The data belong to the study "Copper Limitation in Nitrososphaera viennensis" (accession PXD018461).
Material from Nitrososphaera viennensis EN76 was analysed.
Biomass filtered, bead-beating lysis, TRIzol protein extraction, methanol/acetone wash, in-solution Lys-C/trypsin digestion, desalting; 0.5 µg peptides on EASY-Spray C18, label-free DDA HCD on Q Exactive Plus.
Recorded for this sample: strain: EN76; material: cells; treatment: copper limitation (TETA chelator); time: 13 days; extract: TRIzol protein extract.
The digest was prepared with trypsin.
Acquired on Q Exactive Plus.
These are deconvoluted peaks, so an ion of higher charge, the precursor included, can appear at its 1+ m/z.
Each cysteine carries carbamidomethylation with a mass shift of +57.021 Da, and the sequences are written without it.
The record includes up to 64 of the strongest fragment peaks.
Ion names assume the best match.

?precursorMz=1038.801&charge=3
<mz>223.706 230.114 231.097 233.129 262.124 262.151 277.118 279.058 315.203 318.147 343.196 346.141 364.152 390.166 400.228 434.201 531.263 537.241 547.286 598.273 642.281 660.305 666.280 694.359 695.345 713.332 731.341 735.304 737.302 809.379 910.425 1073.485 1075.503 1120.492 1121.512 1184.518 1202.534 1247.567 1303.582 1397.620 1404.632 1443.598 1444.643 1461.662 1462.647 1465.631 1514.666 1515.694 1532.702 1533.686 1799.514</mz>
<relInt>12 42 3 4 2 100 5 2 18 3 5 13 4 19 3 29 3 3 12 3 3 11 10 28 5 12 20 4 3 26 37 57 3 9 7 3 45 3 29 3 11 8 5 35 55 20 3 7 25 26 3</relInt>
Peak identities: 262.151 [y2 +SR], 434.201 [y4 +GD], 547.286 [y5 +L], 694.359 [y6 +F], 809.379 [y7 +D], 910.425 [y8 +T], 1073.485 [y9 +Y], 537.241 [y9^2], 1202.534 [y10 +E], 1303.582 [y11 +T], 1404.632 [y12 +T], 1461.662 [y13 +G], 1532.702 [y14 +A], 230.114 [b3 +TGA], 343.196 [b4 +I], 531.263 [b6 +GM], 660.305 [b7 +E], 731.341 [b8 +A], 1120.492 [b11 +PYE], 1184.518 [y10-H2O], 1444.643 [y13-NH3], 1514.666 [y14-H2O], 642.281 [b7-H2O], 713.332 [b8-H2O], 1465.631 [b14-H2O], 315.203 [a4], 231.097 [int TE], 277.118 [int EF], 346.141 [int FES-H2O], 364.152 [int FES], 390.166 [int PYE], 666.280 [int PYEFE]
Leading candidate: TGAIGMEAPYEFESVAGTTEYTDFLGDSR, probability 0.99
Modified residues: none; Calculated mass: 3113.3812 Da; Share of listed intensity explained: 80%; Bond coverage: 18 of 28; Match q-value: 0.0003; Species: Nitrososphaera viennensis; Neutral mass: 3113.381 Da; Residues whose order the peaks leave open: T1-A3, G5-M6, P9-E11, F12-V15, G26-D27, S28-R29